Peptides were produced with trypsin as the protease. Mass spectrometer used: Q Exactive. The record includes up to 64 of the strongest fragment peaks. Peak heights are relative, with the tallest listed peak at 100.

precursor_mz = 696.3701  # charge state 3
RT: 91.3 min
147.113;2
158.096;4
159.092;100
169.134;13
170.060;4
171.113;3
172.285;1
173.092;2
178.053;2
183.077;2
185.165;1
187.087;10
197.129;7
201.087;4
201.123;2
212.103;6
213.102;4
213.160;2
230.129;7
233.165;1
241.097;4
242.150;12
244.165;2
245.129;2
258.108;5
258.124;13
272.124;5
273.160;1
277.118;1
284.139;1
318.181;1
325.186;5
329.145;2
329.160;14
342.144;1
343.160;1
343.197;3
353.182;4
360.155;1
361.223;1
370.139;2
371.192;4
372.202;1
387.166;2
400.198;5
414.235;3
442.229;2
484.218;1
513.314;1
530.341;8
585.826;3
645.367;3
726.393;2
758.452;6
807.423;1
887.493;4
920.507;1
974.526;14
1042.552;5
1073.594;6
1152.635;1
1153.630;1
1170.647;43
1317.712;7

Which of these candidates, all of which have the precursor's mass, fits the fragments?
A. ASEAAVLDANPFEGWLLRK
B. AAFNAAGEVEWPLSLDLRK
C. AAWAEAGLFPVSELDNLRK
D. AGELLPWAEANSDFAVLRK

Answer: C

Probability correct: 0.95
Peaks accounted for: 159.092 [W immonium], 1170.647 [y10], 974.526 [y8], 329.160 [b3], 169.134 [int PV-28], 258.124 [int AW], 242.150 [int AGL], 530.341 [y4], 1317.712 [y11], 197.129 [int PV], 230.129 [int AW-28], 1073.594 [y9], 758.452 [y6], 400.198 [b4], 272.124 [int AEA], 258.108 [int EAG], 201.087 [int AE], 887.493 [y7], 371.192 [int EAGL], 645.367 [y5], 585.826 [y10(2+)], 171.113 [int GL], 387.166 [int WAE], 147.113 [y1], 173.092 [int AE-28], 183.077 [int AE-18], 245.129 [int FP], 329.145 [int AEAG], 1153.630 [y10-17], 318.181 [int GLF], 1152.635 [y10-18], 343.160 [int LDN], 372.202 [a4], 513.314 [y4-17]